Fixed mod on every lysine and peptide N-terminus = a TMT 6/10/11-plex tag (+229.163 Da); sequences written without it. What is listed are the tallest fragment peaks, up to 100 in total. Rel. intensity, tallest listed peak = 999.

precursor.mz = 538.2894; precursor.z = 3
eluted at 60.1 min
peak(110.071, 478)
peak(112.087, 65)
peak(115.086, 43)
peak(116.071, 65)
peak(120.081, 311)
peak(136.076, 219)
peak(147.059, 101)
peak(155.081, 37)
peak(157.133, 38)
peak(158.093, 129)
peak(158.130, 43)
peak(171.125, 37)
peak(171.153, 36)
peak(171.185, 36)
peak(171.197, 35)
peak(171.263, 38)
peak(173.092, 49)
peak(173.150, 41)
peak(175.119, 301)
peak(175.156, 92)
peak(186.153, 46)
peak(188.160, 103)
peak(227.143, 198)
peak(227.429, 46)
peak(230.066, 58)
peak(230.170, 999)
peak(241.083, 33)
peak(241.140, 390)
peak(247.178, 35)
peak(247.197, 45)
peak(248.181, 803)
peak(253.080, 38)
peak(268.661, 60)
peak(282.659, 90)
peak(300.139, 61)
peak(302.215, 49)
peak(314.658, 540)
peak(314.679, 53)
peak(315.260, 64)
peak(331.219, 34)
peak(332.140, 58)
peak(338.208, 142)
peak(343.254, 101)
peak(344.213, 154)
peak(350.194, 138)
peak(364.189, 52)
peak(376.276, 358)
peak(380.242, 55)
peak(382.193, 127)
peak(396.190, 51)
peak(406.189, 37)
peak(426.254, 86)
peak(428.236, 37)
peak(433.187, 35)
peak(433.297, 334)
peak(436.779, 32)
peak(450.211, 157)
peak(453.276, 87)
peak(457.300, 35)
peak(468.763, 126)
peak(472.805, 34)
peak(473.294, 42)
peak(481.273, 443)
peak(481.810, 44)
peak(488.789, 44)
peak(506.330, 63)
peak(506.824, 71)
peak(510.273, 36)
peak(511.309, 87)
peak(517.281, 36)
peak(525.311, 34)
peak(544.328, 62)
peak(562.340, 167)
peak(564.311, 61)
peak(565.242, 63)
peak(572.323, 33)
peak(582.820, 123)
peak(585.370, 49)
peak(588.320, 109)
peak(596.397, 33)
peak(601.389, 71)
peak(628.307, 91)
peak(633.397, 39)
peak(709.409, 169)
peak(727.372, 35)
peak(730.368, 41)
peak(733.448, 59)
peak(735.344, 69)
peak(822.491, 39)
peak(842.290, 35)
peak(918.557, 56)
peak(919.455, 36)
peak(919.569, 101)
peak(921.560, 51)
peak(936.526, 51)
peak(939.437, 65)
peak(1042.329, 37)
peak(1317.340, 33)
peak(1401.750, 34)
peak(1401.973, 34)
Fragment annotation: y1 = 376.276, y2 = 433.297, y3 = 562.340, y4 = 709.409, y5 = 822.491, b1 = 344.213, b2 = 481.273, b2²⁺ = 241.140, b3 = 628.307, b3²⁺ = 314.658, b4²⁺ = 396.190, y3-H2O = 544.328, b3-CH4SO = 564.311, b4-CH4SO = 727.372, a2 = 453.276, Imm-H = 110.071, Imm-F = 120.081, Imm-Y = 136.076, tag ion = 230.170
Peptide matches:
* NHM[Oxidation]YLFEGK [99%]
Modifications: oxidation on M3 | Chemical formula: C68[13C]8H115N15[15N]2O19S | Theoretical neutral mass: 1611.8485 Da | Share of listed intensity explained: 46% | Bond coverage: 8 of 8 | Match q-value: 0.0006 | Protein: Chromodomain-helicase-DNA-binding protein 1-like (CHD1L, Q86WJ1) | Residues: 570-578 | Species: Homo sapiens | Observed mass: 1611.846 Da

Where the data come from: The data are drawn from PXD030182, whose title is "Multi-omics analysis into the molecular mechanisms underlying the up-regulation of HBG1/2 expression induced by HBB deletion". Sample origin: Homo sapiens. Experimental condition: strain: HUDEP2; material: cells; mixed conditions: wild type and HBB knockout. The proteins underwent trypsin digestion. Setup: LTQ Orbitrap, HCD.